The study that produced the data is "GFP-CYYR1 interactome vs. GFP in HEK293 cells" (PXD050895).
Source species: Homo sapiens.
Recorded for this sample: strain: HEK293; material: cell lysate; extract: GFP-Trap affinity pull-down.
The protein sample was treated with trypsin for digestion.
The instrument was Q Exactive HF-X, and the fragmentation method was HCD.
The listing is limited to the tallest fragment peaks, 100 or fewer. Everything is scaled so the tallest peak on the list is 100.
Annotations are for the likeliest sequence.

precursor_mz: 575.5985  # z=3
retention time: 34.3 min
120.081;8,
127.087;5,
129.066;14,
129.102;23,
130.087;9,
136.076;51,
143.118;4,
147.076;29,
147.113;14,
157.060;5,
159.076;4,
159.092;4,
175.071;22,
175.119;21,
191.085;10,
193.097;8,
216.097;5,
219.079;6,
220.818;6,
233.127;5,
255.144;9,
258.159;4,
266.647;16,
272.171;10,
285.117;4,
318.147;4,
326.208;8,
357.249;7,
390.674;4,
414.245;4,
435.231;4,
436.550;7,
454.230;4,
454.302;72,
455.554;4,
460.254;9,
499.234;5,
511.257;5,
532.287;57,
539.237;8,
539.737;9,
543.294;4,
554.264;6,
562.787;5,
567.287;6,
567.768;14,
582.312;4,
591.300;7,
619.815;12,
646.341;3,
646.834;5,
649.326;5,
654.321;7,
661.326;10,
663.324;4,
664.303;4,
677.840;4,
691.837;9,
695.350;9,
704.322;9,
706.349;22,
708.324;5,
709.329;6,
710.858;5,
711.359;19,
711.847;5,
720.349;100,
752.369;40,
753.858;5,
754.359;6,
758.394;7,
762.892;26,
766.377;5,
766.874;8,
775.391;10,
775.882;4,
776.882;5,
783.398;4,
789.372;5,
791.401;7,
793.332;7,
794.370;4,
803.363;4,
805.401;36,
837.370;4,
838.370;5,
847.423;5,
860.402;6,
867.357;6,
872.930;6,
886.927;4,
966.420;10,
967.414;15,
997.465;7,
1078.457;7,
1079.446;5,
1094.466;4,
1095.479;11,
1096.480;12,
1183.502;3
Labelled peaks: 175.119 (y1 +R); 860.402 (y7); 997.465 (y8 +H); 499.234 (y8^2); 567.768 (y9^2 +H); 704.322 (y11^2 +SW); 753.858 (y12^2 +V); 789.372 (y13^2 +A); 219.079 (b2 +M[+15.9949]A); 318.147 (b3 +V); 709.329 (b12-H2O^2); 191.085 (a2); 554.264 (prec-CH4SO^3); 159.092 (Imm-W); 754.359 (y12^2+i)
Plausible peptides:
* M[+15.9949]AVSWHHDENLVDR	good, 90%
Modifications: oxidation on M1
Molecular formula: C73H109N23O24S
Calculated mass: 1723.7737 Da
Mass error: +0.0 ppm
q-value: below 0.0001
Protein's organism: Homo sapiens
Neutral mass: 1723.774 Da
Residues the ladder does not order: S4-W5, D8-D13